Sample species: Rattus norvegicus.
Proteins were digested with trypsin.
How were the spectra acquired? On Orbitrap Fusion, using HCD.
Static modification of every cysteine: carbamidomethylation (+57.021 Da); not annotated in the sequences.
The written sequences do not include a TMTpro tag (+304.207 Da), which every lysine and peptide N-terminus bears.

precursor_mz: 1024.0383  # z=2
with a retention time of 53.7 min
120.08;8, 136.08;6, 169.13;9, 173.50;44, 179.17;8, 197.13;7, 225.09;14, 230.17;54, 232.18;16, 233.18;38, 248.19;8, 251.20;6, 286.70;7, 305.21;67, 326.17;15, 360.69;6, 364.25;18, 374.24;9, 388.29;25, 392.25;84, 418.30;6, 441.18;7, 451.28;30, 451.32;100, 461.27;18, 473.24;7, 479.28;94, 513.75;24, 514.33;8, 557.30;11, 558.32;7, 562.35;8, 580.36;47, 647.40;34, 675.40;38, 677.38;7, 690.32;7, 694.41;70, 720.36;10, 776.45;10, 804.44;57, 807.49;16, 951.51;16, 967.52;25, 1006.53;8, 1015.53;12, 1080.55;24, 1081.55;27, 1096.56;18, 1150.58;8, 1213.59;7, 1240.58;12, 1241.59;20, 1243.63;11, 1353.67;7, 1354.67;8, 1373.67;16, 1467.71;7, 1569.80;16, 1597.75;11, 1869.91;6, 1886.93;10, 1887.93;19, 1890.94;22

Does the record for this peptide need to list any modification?
The answer is no.

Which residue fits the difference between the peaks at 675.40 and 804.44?
The gap comes to 129.04. The residue that fits is glutamate (E), residue mass 129.04.

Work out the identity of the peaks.
120.08: imm F | 169.13: int(PV-CO) | 197.13: int(PV) | 305.21: intact tag | 326.17: int(PVE) | 364.25: a1 | 392.25: b1 | 451.28: a2 | 451.32: y1 | 461.27: b2-H2O | 473.24: int(PVEF) | 479.28: b2 | 558.32: b3-H2O | 562.35: y2-H2O | 580.36: y2 | 647.40: a4 | 675.40: b4 | 677.38: y3-NH3 | 694.41: y3 | 776.45: a5 | 804.44: b5 | 807.49: y4 | 951.51: b6 | 967.52: y5 | 1080.55: b7 | 1081.55: b7 13C | 1096.56: y6 | 1240.58: b8 | 1243.63: y7 | 1353.67: b9 | 1354.67: y8-H2O | 1467.71: b10

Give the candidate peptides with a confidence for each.
SSPVEFECINEK (99%)

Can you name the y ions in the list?
y1, y2, y3, y4, y5, y6 and y7.

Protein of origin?
Copine 3 (Cpne3, D3ZLA3), residues 337 to 348.

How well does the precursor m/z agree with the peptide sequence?
The mass error is +1.5 ppm, as the calculated m/z is 1024.0367.